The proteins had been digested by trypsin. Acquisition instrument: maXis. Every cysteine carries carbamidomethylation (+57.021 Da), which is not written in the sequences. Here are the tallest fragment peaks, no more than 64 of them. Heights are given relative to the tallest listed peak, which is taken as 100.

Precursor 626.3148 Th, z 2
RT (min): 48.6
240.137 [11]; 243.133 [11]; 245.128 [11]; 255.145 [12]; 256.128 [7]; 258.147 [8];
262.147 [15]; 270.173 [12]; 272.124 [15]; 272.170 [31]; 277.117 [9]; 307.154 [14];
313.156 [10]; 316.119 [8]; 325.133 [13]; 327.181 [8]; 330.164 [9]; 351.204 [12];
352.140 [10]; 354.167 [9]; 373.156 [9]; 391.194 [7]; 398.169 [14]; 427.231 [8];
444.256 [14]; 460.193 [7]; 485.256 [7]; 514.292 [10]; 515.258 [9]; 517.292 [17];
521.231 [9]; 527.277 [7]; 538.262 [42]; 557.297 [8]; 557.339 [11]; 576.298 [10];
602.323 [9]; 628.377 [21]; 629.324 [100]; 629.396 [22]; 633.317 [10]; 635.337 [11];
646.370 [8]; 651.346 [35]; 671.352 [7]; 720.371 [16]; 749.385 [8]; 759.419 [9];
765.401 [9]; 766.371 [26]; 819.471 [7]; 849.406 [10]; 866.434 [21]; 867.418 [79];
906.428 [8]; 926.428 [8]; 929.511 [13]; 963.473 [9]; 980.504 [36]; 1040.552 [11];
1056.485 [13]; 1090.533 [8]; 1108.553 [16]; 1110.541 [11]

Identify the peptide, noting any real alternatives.
AAELTN[Deamidated]LFESR - 0.99

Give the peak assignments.
- y2, 262.147
- b3, 272.124
- int(LTN[Deamidated]), 330.164
- y3, 391.194
- y4-NH3, 521.231
- y4, 538.262
- y5, 651.346
- y6, 766.371
- y7-H2O, 849.406
- y7, 867.418
- y8-NH3, 963.473
- y8, 980.504

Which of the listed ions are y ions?
y2, y3, y4, y5, y6, y7 and y8.